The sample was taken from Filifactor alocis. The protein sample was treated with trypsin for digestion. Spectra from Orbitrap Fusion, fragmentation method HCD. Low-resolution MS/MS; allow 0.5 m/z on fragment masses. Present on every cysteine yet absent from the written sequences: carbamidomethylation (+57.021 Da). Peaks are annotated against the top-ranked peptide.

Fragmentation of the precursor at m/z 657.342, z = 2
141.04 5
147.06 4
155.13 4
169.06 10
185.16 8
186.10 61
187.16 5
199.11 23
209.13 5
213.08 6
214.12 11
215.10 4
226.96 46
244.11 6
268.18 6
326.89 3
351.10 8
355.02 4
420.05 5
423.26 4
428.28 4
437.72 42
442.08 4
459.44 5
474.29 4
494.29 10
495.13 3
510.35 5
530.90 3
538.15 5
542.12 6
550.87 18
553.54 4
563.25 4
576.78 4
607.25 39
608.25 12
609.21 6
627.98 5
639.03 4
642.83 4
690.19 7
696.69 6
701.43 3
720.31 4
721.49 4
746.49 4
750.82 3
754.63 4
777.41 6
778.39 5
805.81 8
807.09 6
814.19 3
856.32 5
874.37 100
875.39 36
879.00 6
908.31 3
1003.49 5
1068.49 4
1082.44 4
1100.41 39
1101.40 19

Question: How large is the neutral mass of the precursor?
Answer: 1312.669 Da, calculated as (m/z − 1.00728) × 2.

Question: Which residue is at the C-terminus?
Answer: Lysine (K)

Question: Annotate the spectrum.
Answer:
147.06  y1
186.10  a2
214.12  b2
423.26  b4-17
437.72  y8^2
510.35  y4
550.87  y10^2
607.25  y5
608.25  y5+i
720.31  y6
777.41  y7
856.32  y8-18
874.37  y8
875.39  y8+i
1082.44  y10-18
1100.41  y10
1101.40  y10+i

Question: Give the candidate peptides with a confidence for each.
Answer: NVPEPGIPESFK - very strong

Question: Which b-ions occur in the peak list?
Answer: b2.

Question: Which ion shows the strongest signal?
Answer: The ion y8 gives the peak at m/z 874.37; it corresponds to the last 8 residues (PGIPESFK), charge 1+.